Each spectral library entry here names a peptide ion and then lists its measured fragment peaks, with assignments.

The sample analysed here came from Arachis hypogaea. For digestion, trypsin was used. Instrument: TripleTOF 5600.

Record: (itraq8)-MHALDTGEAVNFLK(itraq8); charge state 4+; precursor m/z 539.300
110.073 27 H immonium
127.089 52
136.076 27
143.107 17
145.102 25
147.109 22
163.108 15
201.182 95
203.184 27
215.119 17
219.194 51
221.195 16
288.201 20
305.213 38 cleaved tag
322.676 27 b3++
325.202 32
339.701 17
436.248 46 b1
451.316 100 y1
452.276 63
452.295 33
453.274 22
523.309 17
523.326 15
524.317 30
552.363 24
553.370 30
564.390 23 y2
573.300 19
573.305 26 b2
580.293 25 b8++
644.361 16 b3
650.396 28
651.440 19
677.387 69
679.396 56
765.512 16
791.489 18
872.453 28 b5
1230.616 29 b9
Confidence in the match: almost certain

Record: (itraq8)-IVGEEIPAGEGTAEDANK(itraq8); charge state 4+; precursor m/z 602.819
102.056 8
139.088 10
141.103 21 PA-CO internal
143.102 10
145.104 12
147.109 9
159.078 12
169.096 14 PA internal
187.072 19 GE internal
201.182 16
203.184 9
205.191 8
219.193 13
223.201 7
226.118 17 PAG internal
305.209 25 cleaved tag
316.111 9 GEE internal
327.167 7
355.160 11 PAGE internal
390.299 13 a1
418.291 78 b1
451.314 33 y1
495.216 12
495.231 10
517.363 36 b2
565.350 16 y2
565.373 9
566.247 7
574.382 19 b3
636.382 11 y3
675.417 7
703.422 48 b4
751.422 10 y4
804.464 9
804.488 7
828.331 9
832.466 100 b5
833.446 10
945.552 14 b6
1463.728 9 y12
Confidence in the match: almost certain

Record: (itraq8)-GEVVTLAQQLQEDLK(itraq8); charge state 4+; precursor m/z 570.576
129.066 10
141.100 12
145.109 10
147.107 11
187.145 15
200.103 15 AQ internal
201.117 9
201.181 36
203.184 13
205.191 11
215.136 13 TL internal
219.192 28
255.089 9
305.203 14
308.161 10
328.165 13
353.181 11
362.227 23 b1
362.242 15
451.314 70 y1
463.278 20 a2
463.296 9
491.267 100
491.283 47 b2
562.330 13
562.349 22 a3
564.393 17 y2
589.342 9 y7++
590.323 28
590.342 69 b3
679.431 13 y3
689.388 14
689.406 21 b4
689.428 10
772.437 43
772.445 10 b5-H2O
790.435 16
790.455 14 b5
790.471 17
808.482 17 y4
Confidence in the match: almost certain

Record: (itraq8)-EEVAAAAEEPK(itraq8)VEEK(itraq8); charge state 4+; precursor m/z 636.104
110.073 45
136.077 37
138.035 17
141.097 27
143.101 25
145.097 22
145.109 29
147.111 27
157.100 18
160.092 20
161.111 20
189.090 22
201.183 100
203.184 32
219.193 68
227.101 17
259.097 20
305.214 39 cleaved tag
323.222 42
374.231 18
420.235 30
434.258 36 b1
451.316 55 y1
563.288 25
563.307 50 b2
606.332 17
662.351 20
662.373 62 b3
669.402 33
669.433 23 y6++
709.385 20
733.385 27
733.413 33 b4
734.435 17
798.443 18 y8++
804.436 25 b5
875.483 16 b6
1338.825 21
1666.918 29 y9
2541.555 18
Confidence in the match: almost certain